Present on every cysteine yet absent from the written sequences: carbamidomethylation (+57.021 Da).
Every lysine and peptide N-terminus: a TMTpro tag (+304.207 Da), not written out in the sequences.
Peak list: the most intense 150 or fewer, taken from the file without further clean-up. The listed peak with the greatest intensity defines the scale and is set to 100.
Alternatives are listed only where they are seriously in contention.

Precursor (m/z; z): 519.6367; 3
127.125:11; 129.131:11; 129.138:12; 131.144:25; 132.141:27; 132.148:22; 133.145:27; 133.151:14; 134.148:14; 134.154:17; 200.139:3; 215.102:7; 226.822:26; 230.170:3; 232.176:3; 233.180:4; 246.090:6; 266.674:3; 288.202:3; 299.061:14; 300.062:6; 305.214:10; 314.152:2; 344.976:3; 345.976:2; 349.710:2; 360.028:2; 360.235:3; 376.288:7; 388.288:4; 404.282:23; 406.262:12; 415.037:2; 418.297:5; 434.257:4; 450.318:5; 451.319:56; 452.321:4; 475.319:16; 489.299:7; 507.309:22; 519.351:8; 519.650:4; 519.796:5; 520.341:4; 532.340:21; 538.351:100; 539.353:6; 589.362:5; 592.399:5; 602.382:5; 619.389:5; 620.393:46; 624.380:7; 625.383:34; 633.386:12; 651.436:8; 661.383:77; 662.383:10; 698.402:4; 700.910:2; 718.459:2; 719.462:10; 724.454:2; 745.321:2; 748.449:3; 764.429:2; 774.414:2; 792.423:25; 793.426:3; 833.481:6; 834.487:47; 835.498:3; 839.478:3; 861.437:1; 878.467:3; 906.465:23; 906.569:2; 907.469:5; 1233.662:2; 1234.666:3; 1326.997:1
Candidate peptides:
1. VAGEMNLSK - 0.99
Modifications: only the fixed ones; Elemental formula: C55[13C]14H119N13[15N]4O20S; Precursor mass error: -0.4 ppm; Cleavages seen: 8 of 8; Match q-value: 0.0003; Observed mass: 1555.888 Da; Order not fixed by the main ion series: none
Assignments: 451.319 = y1 | 538.351 = y2 | 651.436 = y3 | 404.282 = b1 | 475.319 = b2 | 532.340 = b3 | 661.383 = b4 | 792.423 = b5 | 906.465 = b6 | 520.341 = y2-H2O | 748.449 = y4-NH3 | 774.414 = b5-H2O | 376.288 = a1 | 633.386 = a4 | 764.429 = a5 | 878.467 = a6 | 246.090 = internal MN | 305.214 = tag ion | 127.125 = reporter ion | 129.131 = reporter ion | 129.138 = reporter ion | 131.144 = reporter ion | 132.141 = reporter ion | 132.148 = reporter ion | 133.145 = reporter ion | 133.151 = reporter ion | 134.148 = reporter ion | 134.154 = reporter ion | 452.321 = y1 isotope | 539.353 = y2 isotope | 662.383 = b4 isotope | 793.426 = b5 isotope | 907.469 = b6 isotope

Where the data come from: The proteins were cleaved with trypsin. Note that the instrument was Orbitrap Fusion Lumos.